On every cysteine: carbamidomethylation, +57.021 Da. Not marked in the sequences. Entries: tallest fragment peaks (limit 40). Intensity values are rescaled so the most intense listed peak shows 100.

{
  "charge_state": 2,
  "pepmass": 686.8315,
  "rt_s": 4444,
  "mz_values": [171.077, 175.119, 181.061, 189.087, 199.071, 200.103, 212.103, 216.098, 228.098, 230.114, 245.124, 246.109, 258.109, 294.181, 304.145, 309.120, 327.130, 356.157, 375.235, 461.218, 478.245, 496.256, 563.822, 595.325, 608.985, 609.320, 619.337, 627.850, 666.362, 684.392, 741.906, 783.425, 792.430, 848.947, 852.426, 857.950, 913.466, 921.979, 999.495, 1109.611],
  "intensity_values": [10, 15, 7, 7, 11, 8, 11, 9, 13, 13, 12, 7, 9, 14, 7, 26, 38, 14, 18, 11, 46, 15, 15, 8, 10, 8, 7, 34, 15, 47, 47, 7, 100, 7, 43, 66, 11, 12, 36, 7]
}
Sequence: SGTQFGEAVW(+15.99)FK, very likely
Bond coverage: 7 of 11 | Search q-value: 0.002
Ion assignments: 478.25 y3-H2O; 852.43 y7; 999.50 y8; 666.36 y5; 496.26 y3; 294.18 y2; 356.16 b4-H2O; 228.10 b3-H2O; 258.11 int GEA; 595.33 y4; 246.11 b3

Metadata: Source organism: Chlamydomonas reinhardtii. Digestion: trypsin. Note that the instrument was Orbitrap Exploris 480.